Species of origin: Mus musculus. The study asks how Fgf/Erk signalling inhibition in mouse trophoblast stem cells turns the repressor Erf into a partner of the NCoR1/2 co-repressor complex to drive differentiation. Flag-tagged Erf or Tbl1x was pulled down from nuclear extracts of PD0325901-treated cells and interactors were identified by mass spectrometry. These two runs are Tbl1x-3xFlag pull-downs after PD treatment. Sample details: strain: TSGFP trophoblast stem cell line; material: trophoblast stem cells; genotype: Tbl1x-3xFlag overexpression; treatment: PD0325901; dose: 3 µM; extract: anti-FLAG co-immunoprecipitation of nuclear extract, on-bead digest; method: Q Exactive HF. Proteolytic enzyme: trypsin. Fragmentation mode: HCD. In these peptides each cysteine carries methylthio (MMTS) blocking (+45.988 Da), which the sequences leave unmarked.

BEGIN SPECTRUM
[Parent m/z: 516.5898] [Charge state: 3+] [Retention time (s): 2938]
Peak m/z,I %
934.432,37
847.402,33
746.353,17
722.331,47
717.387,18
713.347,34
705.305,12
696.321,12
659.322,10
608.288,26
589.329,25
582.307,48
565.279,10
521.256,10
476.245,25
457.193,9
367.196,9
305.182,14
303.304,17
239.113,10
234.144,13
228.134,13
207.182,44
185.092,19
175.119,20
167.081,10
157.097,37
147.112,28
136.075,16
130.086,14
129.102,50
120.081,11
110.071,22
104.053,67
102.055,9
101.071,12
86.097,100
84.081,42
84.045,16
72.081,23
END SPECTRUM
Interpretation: KQPPMMLNSSEASK
Assignment confidence: 99%
Also possible: none
Modifications: none | Molecular formula: C64H110N18O22S2 | Error: -0.5 ppm | Explained intensity: 60% | Cleavages seen: 8 of 13 | From protein: Kinesin-like protein KIF11 (Kif11, Q6P9P6) | Residues: 953-966
Interpreted peaks:
m/z 84.045: E-H2O immonium
m/z 84.081: K-NH3 immonium
m/z 86.097: L/I immonium
m/z 101.071: Q immonium
m/z 102.055: E immonium
m/z 104.053: M immonium
m/z 120.081: b2-H2O++
m/z 129.102: y1-H2O
m/z 130.086: y1-NH3
m/z 147.112: y1
m/z 228.134: int(LN)
m/z 234.144: y2
m/z 305.182: y3
m/z 457.193: int(PPMM)
m/z 521.256: y5
m/z 565.279: b5-NH3
m/z 582.307: b5
m/z 608.288: y6
m/z 696.321: b6-NH3
m/z 705.305: y7-NH3
m/z 713.347: b6
m/z 722.331: y7